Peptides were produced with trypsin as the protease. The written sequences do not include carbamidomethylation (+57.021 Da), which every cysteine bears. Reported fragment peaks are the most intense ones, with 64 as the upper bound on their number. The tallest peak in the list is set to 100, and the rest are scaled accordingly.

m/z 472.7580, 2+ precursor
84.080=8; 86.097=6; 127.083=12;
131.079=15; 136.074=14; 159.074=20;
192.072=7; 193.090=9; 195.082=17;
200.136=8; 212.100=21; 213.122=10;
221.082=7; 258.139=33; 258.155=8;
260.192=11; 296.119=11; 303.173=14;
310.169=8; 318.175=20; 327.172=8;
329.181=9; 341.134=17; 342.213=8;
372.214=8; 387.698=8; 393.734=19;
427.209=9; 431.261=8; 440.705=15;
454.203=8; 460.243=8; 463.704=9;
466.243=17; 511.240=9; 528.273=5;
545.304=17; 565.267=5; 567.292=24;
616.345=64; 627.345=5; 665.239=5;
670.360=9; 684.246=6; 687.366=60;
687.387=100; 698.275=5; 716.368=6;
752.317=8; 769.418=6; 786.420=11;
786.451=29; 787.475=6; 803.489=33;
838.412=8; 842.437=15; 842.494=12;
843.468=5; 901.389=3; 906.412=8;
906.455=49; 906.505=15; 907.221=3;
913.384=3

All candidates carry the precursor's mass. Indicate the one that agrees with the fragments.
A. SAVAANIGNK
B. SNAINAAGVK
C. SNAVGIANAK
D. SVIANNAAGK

Chosen: A (SAVAANIGNK). Match counts for b and y ions: 10 for A, 0 for B, 0 for C and 2 for D.

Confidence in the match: 99%
Marked peaks: 318.175: y3 | 431.261: y4 | 545.304: y5 | 616.345: y6 | 687.387: y7 | 786.451: y8 | 393.734: y8++ | 159.074: b2 | 329.181: b4 | 627.345: b7 | 528.273: y5-NH3 | 670.360: y7-NH3 | 769.418: y8-NH3 | 131.079: a2 | 84.080: K-NH3 immonium | 86.097: L/I immonium